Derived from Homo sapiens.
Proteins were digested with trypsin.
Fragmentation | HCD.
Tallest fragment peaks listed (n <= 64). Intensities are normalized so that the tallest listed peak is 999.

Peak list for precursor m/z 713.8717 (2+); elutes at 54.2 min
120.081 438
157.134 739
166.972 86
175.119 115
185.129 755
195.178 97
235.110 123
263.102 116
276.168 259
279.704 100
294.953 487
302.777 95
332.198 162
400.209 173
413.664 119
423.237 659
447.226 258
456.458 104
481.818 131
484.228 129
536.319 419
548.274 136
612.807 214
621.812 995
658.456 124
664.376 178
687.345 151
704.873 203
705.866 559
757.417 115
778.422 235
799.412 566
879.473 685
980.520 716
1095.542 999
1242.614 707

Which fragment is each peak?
[(175.119, "y1"), (276.168, "y2"), (423.237, "y3"), (536.319, "y4"), (664.376, "y5"), (778.422, "y6"), (879.473, "y7"), (980.520, "y8"), (1095.542, "y9"), (1242.614, "y10"), (621.812, "y10^2+"), (185.129, "b2"), (332.198, "b3"), (447.226, "b4"), (548.274, "b5"), (612.807, "y10-18^2+"), (157.134, "a2"), (704.873, "parent-18^2+"), (235.110, "internal FD-28"), (263.102, "internal FD"), (120.081, "imm F")]

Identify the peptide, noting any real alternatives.
ALFDTTNQLFTR
Assignment confidence: 99%
Next best: none found

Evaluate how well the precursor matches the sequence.
Since the calculated m/z is 713.8699, the error works out to +2.5 ppm.

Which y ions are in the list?
y1, y2, y3, y4, y5, y6, y7, y8, y9 and y10.

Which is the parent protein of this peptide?
Apoptosis-resistant E3 ubiquitin protein ligase 1 (AREL1, O15033), residues 517 to 528.

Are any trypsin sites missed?
None present.